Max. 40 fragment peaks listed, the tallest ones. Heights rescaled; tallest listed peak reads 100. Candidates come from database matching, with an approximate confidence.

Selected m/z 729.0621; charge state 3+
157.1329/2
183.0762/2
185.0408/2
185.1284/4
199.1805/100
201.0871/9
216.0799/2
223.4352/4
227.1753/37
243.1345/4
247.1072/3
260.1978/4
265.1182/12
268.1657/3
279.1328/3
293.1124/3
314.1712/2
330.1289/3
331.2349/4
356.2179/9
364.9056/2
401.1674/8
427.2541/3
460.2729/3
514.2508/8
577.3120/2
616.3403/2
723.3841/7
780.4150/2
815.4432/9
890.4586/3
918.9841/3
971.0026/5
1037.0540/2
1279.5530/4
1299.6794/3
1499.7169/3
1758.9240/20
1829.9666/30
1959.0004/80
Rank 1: LIEAEAIVDEGRKATEEAIK
Certainty: 0.90
Lower-ranked matches: n/a
Theoretical neutral mass: 2184.1638 Da; Error: +0.3 ppm; Matched intensity: 85%; Backbone bonds with an ion: 9 of 19; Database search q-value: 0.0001; Source protein: Multifunctional fusion protein (rpoA, A0A060HJ87); Organism: Nitrososphaera viennensis; Neutral mass: 2184.164 Da; Order not fixed by the main ion series: A6-I7, V8-D9, E10-E16, I19-K20
Peak assignments:
157.1329/2 (internal-AI-CO)
183.0762/2 (internal-EA-H2O)
185.0408/2 (unassigned)
185.1284/4 (internal-AI)
199.1805/100 (a2)
201.0871/9 (internal-EA)
216.0799/2 (unassigned)
223.4352/4 (unassigned)
227.1753/37 (b2)
243.1345/4 (internal-IE)
247.1072/3 (unassigned)
260.1978/4 (y2)
265.1182/12 (unassigned)
268.1657/3 (unassigned)
279.1328/3 (unassigned)
293.1124/3 (unassigned)
314.1712/2 (internal-IEA)
330.1289/3 (internal-EAE)
331.2349/4 (y3)
356.2179/9 (b3)
364.9056/2 (unassigned)
401.1674/8 (internal-EAEA)
427.2541/3 (b4)
460.2729/3 (y4)
514.2508/8 (unassigned)
577.3120/2 (unassigned)
616.3403/2 (y11++)
723.3841/7 (y13++)
780.4150/2 (unassigned)
815.4432/9 (y15++)
890.4586/3 (unassigned)
918.9841/3 (unassigned)
971.0026/5 (y18-H2O++)
1037.0540/2 (unassigned)
1279.5530/4 (unassigned)
1299.6794/3 (unassigned)
1499.7169/3 (unassigned)
1758.9240/20 (y16)
1829.9666/30 (y17)
1959.0004/80 (y18)

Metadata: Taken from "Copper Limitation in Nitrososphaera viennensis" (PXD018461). The sample originates from Nitrososphaera viennensis EN76. Sample details: strain: EN76; material: cells; treatment: copper limitation (TETA chelator); time: 13 days; extract: TRIzol protein extract. The peptides come from proteins digested with trypsin. The spectra were recorded on Q Exactive Plus. Note that fragments of known charge are reported as if singly charged.